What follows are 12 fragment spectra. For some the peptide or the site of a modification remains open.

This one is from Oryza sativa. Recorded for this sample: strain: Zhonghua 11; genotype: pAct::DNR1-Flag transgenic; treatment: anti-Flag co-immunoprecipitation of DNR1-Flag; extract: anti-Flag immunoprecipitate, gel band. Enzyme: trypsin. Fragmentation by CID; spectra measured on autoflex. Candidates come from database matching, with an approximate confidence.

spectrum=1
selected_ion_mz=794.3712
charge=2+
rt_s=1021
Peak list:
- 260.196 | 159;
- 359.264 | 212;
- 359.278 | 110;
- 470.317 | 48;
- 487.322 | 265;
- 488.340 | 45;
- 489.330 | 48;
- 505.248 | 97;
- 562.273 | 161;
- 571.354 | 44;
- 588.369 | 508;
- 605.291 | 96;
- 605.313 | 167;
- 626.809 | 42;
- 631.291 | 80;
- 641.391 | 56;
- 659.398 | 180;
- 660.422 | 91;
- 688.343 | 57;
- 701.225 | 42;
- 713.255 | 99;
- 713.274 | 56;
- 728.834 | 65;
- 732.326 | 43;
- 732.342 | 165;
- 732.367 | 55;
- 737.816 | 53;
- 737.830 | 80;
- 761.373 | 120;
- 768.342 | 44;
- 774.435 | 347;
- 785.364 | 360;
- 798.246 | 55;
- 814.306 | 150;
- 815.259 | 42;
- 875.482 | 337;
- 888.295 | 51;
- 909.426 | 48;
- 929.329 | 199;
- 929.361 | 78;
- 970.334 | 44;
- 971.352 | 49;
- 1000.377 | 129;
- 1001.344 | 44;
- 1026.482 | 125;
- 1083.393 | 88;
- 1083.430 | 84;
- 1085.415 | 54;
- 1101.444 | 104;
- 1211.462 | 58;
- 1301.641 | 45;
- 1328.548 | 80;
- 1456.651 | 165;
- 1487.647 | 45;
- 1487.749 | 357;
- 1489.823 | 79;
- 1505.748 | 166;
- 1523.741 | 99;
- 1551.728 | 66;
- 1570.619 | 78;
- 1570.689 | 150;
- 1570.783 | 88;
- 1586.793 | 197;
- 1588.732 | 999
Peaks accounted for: [(260.20, "y_2"), (359.26, "y_3"), (487.32, "y_4"), (588.37, "y_5"), (659.40, "y_6"), (774.44, "y_7"), (875.48, "y_8"), (1026.48, "y_9"), (737.83, "y_13²⁺"), (505.25, "b_4"), (562.27, "b_5"), (713.26, "b_6"), (814.31, "b_7"), (929.33, "b_8"), (1000.38, "b_9"), (1328.55, "b_12"), (571.35, "y_5-NH3"), (641.39, "y_6-H2O"), (1456.65, "y_13-H2O"), (728.83, "y_13-H2O²⁺"), (1083.43, "b_10-H2O"), (1211.46, "b_11-H2O"), (785.36, "precursor-H2O²⁺"), (701.23, "internal PM(+15.99)FGC(+47.98)T")]
Suggested sequence: LPM(+15.99)FGC(+47.98)TDATQVLK, good, 90%
Residues the ladder does not order: P2-F4, L13-K14

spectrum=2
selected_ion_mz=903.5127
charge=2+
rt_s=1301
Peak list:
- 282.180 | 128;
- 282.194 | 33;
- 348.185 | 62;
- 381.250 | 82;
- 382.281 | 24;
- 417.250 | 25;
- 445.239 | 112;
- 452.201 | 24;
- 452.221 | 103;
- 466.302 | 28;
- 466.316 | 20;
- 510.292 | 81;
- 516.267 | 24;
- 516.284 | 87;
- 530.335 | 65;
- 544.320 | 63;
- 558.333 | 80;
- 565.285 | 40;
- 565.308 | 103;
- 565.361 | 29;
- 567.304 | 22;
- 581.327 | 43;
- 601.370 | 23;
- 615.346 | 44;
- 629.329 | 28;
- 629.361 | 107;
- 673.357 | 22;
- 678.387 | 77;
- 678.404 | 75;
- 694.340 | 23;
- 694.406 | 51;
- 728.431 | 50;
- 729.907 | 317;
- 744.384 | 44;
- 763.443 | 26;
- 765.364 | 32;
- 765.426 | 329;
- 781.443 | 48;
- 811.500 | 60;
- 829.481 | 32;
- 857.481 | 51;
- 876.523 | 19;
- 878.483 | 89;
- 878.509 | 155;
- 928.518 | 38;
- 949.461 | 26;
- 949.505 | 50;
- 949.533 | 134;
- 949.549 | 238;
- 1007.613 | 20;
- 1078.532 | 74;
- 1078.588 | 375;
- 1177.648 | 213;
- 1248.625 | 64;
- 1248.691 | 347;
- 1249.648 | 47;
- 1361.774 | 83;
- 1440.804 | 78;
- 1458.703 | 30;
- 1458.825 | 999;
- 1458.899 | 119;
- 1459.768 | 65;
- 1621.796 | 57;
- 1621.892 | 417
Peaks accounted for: [(878.48, "y_8"), (1249.65, "y_11"), (928.52, "b_8"), (673.36, "y_12-NH3²⁺")]
Suggested sequence: IRSSIRQSATAPFMLK, speculative, 20%; or (+57.02)-VATAPAPARVSVLPASNK, speculative, 10%; or anything else, fair, 70%
The fragments do not clearly separate these candidates.

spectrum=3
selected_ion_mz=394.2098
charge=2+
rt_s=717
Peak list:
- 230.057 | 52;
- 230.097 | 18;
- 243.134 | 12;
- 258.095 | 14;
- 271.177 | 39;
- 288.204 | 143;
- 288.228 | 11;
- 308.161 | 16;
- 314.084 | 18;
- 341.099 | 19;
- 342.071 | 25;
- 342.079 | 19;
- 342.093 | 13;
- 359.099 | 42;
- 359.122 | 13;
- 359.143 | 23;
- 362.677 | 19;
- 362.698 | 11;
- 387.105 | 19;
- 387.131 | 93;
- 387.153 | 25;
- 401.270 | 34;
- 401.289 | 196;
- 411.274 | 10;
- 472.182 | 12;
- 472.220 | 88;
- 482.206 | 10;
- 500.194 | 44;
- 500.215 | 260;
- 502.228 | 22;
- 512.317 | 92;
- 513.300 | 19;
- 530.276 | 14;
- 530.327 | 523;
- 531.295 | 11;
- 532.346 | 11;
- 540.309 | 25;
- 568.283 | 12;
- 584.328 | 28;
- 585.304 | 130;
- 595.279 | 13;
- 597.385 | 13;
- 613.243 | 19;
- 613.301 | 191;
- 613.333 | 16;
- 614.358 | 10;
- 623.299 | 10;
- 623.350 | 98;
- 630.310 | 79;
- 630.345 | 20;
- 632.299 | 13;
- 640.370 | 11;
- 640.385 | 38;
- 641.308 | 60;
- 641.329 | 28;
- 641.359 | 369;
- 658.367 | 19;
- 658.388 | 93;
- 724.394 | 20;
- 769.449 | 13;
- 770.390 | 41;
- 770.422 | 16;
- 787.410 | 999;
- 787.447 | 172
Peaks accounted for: [(288.20, "y_2"), (401.29, "y_3"), (512.32, "y_4"), (640.39, "y_6"), (387.13, "b_4"), (500.22, "b_5"), (613.30, "b_6"), (271.18, "y_2-NH3"), (623.35, "y_6-NH3"), (258.10, "b_3-H2O"), (482.21, "b_5-H2O"), (472.22, "a_5"), (585.30, "a_6"), (787.41, "precursor")]
Suggested sequence: M(+15.99)AGE(-18.01)LLR, fair, 65%; or anything else, speculative, 35%

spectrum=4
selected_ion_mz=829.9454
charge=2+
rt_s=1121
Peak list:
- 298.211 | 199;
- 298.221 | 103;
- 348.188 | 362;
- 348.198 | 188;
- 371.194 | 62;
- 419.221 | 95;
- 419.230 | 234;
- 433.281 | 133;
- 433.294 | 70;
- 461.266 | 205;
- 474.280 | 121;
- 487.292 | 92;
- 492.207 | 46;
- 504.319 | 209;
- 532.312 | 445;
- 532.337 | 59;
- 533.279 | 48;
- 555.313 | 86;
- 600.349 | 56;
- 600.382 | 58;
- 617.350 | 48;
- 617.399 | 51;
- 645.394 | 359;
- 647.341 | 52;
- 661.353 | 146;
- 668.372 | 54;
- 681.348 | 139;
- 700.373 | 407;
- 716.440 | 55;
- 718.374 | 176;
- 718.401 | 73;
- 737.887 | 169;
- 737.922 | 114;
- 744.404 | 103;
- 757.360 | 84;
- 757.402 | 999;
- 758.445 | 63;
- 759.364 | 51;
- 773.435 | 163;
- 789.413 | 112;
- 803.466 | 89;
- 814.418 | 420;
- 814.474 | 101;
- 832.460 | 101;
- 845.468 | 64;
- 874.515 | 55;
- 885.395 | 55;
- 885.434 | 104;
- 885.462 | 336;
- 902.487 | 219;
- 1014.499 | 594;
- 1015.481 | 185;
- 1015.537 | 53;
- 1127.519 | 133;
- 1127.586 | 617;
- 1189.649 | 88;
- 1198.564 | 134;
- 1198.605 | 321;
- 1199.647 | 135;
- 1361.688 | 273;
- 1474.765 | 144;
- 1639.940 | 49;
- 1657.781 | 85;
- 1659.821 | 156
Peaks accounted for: [(474.28, "y_3"), (757.40, "y_5"), (814.42, "y_6"), (885.46, "y_7"), (1014.50, "y_8"), (1127.59, "y_9"), (1198.61, "y_10"), (1361.69, "y_11"), (681.35, "y_11²⁺"), (1474.77, "y_12"), (737.89, "y_12²⁺"), (298.21, "b_3"), (532.31, "b_5"), (645.39, "b_6"), (845.47, "b_8"), (902.49, "b_9"), (504.32, "a_5"), (617.40, "a_6"), (371.19, "internal LEAG"), (419.23, "internal ALYA")]
Suggested sequence: LALYALEAGPE(+57.02)WIR, fair, 70%; or anything else, speculative, 30%

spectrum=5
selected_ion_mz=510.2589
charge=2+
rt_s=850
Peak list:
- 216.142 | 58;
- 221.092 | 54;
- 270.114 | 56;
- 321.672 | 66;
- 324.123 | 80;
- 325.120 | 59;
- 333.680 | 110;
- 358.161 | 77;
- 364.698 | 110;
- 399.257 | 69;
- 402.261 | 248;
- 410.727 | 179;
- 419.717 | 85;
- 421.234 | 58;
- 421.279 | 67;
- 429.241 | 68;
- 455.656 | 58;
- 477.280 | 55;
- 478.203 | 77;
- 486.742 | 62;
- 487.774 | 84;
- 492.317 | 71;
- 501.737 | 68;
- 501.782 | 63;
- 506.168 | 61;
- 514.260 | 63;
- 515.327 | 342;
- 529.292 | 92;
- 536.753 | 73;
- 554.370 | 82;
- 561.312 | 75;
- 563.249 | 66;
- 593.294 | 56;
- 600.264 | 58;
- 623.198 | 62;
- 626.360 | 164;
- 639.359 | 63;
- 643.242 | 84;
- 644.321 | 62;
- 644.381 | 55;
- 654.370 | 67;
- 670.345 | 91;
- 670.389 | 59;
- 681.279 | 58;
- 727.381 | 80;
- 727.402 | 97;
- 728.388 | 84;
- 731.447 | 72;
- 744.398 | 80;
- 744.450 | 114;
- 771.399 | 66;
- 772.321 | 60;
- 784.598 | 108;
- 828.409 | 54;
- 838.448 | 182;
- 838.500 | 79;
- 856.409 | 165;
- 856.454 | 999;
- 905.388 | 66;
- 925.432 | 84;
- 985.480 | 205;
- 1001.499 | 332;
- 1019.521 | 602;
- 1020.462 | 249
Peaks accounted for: [(515.33, "y_4"), (626.36, "y_5"), (727.40, "y_6"), (856.45, "y_7"), (838.45, "y_7-H2O"), (419.72, "y_7-H2O²⁺"), (600.26, "b_5-H2O"), (1019.52, "precursor")]
Suggested sequence: YETE(-18.01)LNLR, tentative, 50%; or YET(-18.01)ELNLR, speculative, 25%; or YE(-18.01)TELNLR, speculative, 15%
Positional isomers that this scan does not fully resolve.

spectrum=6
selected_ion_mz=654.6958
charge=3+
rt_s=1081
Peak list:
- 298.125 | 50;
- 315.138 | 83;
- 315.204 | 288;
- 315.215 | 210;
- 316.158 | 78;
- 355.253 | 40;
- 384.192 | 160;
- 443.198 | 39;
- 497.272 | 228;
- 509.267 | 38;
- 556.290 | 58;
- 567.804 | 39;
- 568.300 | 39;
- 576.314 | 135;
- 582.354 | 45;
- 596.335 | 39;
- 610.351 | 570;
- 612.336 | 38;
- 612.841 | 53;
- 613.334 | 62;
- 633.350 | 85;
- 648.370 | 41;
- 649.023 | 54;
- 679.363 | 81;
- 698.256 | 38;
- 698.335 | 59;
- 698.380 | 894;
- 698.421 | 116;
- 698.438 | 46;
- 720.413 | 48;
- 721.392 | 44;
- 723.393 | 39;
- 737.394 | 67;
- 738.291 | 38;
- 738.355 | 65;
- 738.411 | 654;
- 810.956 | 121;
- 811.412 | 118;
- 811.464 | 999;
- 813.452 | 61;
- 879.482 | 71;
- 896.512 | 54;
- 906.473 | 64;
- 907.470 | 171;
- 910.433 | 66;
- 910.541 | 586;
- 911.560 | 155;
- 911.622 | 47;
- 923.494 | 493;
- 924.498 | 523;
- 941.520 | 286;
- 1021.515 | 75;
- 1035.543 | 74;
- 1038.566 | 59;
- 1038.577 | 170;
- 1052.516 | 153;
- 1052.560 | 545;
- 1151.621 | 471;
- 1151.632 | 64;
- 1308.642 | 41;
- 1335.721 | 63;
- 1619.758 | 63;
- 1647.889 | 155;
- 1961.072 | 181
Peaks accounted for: [(315.20, "y_3"), (698.38, "y_7"), (811.46, "y_8"), (910.54, "y_9"), (1038.58, "y_10"), (612.84, "y_11²⁺"), (384.19, "b_4"), (497.27, "b_5"), (610.35, "b_6"), (738.41, "b_7"), (924.50, "b_8"), (1052.56, "b_9"), (1151.62, "b_10"), (1647.89, "b_15"), (612.34, "y_6-NH3"), (1335.72, "y_12-NH3"), (720.41, "b_7-H2O"), (721.39, "b_7-NH3"), (906.47, "b_8-H2O"), (907.47, "b_8-NH3"), (1035.54, "b_9-NH3"), (649.02, "precursor-NH3³⁺"), (556.29, "internal LQWQ")]
Suggested sequence: SPAQILQWQVLS(-18.01)NTVPAK, fair, 75%; or SPAQILQWQVLSNT(-18.01)VPAK, speculative, 10%; or anything else, speculative, 15%
Positional isomers that this scan does not fully resolve.

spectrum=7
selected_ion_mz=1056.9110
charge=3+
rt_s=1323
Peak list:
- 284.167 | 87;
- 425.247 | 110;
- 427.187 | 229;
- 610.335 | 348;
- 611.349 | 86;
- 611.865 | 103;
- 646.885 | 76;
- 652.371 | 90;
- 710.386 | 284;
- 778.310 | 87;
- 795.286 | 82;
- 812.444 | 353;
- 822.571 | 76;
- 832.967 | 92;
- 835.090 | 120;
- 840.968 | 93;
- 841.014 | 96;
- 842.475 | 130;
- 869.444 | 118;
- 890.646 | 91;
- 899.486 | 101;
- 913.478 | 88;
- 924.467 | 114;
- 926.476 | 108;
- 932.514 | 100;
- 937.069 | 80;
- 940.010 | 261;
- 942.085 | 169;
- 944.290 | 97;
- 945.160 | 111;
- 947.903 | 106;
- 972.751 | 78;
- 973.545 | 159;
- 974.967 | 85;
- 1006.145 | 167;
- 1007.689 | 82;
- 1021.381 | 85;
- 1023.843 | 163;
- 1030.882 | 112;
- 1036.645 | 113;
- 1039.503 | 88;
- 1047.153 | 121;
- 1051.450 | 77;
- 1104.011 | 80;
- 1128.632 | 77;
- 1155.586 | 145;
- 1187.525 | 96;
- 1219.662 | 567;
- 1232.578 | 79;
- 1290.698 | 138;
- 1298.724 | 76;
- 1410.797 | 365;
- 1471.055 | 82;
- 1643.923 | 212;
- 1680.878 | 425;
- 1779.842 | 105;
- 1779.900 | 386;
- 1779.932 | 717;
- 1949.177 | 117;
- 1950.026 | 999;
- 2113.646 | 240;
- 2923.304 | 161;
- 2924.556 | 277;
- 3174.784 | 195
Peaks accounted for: [(1219.66, "y_10"), (610.34, "y_10²⁺"), (1290.70, "y_11"), (812.44, "b_8"), (1779.93, "b_17"), (1950.03, "b_19")]
Suggested sequence: LVTELNAATLEPDVDVVVAPPFIYIDQVK, tentative, 60%; or anything else, tentative, 40%

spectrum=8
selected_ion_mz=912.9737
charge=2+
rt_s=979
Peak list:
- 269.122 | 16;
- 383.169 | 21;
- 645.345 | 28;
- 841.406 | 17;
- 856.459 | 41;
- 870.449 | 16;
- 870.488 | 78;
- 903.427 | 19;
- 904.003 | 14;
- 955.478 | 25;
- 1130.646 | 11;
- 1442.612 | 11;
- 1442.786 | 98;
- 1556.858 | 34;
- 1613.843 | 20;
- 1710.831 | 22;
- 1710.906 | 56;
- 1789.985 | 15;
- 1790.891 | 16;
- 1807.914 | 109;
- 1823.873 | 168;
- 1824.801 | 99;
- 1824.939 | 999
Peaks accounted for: [(645.35, "y_5"), (870.49, "y_7"), (1130.65, "y_9"), (1442.79, "y_13"), (1613.84, "y_15"), (1710.91, "y_16"), (269.12, "b_3"), (383.17, "b_4"), (955.48, "b_10"), (1824.94, "precursor")]
Suggested sequence: NPGNPSGAFIPKPMLER, good, 90%
Residues the ladder does not order: P5-A8, F9-I10, P11-K12, P13-R17

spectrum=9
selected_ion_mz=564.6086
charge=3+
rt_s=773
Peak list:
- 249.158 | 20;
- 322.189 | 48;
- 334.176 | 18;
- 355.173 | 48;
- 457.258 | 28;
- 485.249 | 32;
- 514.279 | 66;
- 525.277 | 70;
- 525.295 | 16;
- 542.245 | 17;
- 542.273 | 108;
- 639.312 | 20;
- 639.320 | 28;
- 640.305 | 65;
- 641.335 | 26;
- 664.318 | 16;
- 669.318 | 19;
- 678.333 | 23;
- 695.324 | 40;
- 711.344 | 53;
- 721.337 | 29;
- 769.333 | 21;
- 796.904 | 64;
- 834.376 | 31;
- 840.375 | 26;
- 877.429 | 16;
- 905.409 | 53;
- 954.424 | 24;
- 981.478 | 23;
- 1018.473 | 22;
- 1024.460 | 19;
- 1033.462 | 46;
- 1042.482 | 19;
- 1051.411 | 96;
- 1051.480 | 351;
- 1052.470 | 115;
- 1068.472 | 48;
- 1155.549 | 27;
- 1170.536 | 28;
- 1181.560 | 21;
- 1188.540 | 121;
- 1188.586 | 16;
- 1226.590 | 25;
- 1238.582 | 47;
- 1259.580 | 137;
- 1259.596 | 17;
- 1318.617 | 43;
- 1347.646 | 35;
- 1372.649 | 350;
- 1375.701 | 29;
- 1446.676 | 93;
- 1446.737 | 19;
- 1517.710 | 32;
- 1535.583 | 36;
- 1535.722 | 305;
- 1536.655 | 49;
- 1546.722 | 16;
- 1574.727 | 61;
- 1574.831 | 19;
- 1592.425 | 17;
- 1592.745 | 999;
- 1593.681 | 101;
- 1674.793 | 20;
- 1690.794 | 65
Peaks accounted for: [(355.17, "y_3"), (525.28, "y_5"), (640.31, "y_6"), (711.34, "y_7"), (840.38, "y_8"), (954.42, "y_9"), (1051.48, "y_10"), (1188.54, "y_11"), (1259.58, "y_12"), (1372.65, "y_13"), (1535.72, "y_14"), (1592.75, "y_15"), (641.34, "b_6"), (981.48, "b_9"), (669.32, "b_13²⁺"), (1033.46, "y_10-H2O"), (1170.54, "y_11-H2O"), (1517.71, "y_14-H2O"), (1574.73, "y_15-H2O"), (322.19, "internal IAH"), (334.18, "internal GYI"), (485.25, "internal YIAH")]
Suggested sequence: VGYIAHPNEADGLHAQ, firm, 99%
Residues the ladder does not order: G12-L13, H14-Q16

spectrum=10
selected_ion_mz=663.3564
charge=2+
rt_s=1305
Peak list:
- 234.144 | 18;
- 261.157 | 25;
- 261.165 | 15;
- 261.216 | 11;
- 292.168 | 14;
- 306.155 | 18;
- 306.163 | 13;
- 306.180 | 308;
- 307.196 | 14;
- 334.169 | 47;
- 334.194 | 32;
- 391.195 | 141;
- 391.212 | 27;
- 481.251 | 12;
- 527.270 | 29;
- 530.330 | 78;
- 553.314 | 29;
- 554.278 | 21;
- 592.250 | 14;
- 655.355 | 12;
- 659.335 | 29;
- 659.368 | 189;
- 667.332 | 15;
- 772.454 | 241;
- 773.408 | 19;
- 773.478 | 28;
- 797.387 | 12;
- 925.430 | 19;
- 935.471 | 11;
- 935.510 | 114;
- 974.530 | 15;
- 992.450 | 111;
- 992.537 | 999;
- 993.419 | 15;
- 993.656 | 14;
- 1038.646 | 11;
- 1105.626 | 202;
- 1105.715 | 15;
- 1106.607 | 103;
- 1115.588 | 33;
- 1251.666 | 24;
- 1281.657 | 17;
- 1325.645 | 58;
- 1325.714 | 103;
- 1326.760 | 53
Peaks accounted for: [(530.33, "y_4"), (772.45, "y_6"), (935.51, "y_7"), (391.20, "b_3"), (925.43, "b_7"), (1325.71, "precursor")]
Suggested sequence: LYNYQ(+0.98)LELLR, tentative, 50%; or LYNYLQ(+0.98)ELLR, speculative, 5%; or anything else, tentative, 45%
The order of two neighbouring residues is in doubt.

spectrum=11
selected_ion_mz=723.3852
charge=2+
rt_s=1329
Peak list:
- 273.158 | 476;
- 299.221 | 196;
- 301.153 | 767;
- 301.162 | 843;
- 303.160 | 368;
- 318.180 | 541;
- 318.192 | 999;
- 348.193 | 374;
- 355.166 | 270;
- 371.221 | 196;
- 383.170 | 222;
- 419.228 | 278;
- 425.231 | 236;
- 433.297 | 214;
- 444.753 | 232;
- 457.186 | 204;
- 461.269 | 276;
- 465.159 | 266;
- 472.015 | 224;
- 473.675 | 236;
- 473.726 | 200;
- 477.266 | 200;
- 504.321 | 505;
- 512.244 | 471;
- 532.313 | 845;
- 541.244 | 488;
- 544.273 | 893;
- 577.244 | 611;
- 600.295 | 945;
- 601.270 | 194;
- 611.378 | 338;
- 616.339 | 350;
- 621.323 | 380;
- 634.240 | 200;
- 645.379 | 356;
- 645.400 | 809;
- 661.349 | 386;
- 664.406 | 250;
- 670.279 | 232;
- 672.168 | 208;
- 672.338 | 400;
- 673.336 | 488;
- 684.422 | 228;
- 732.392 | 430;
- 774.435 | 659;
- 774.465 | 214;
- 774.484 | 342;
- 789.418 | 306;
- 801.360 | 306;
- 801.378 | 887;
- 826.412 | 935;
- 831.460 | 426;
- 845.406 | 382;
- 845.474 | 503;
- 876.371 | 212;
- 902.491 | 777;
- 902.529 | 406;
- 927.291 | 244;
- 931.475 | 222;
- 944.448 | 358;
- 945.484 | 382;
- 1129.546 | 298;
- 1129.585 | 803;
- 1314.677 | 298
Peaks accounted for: [(318.18, "y_2"), (544.27, "y_4"), (672.34, "y_6"), (801.38, "y_7"), (461.27, "b_4"), (532.31, "b_5"), (645.40, "b_6"), (774.44, "b_7"), (845.47, "b_8"), (902.49, "b_9"), (1314.68, "b_12"), (348.19, "internal ALY"), (419.23, "internal ALYA")]
Suggested sequence: LALYALEAGPEWI, firm, 99%
Residues the ladder does not order: L1-Y4, P10-E11

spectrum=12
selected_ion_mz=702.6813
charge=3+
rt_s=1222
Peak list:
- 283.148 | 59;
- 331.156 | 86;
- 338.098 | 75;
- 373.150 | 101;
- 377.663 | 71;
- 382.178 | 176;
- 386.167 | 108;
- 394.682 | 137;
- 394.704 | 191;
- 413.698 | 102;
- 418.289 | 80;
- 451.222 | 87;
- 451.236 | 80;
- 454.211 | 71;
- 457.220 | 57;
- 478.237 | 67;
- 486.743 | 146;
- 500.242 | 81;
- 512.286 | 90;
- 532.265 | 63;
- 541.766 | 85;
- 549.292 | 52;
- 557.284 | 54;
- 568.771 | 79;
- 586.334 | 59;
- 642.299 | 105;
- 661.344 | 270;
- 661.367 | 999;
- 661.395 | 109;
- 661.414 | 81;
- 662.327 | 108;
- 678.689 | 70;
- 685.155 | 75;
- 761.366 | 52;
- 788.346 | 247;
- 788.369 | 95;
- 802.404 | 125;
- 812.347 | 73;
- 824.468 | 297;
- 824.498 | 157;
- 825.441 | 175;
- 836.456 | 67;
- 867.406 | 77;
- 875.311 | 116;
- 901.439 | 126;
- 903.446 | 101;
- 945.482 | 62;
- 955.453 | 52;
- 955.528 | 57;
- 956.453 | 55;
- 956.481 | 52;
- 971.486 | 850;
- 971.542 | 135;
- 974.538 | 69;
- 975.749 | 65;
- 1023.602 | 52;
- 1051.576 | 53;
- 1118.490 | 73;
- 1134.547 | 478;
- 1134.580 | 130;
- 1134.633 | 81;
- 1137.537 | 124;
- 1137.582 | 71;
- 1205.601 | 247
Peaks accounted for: [(661.37, "y_5"), (971.49, "y_7"), (1134.55, "y_8"), (1205.60, "y_9"), (788.37, "b_7"), (901.44, "b_8"), (642.30, "b_6-NH3"), (955.45, "b_9-NH3"), (956.45, "b_9-NH3 iso1")]
Suggested sequence: M(+15.99)IGVNQELAYFYPELFR, good, 90%
Residues the ladder does not order: M1-E7, F11-Y12, P13-R17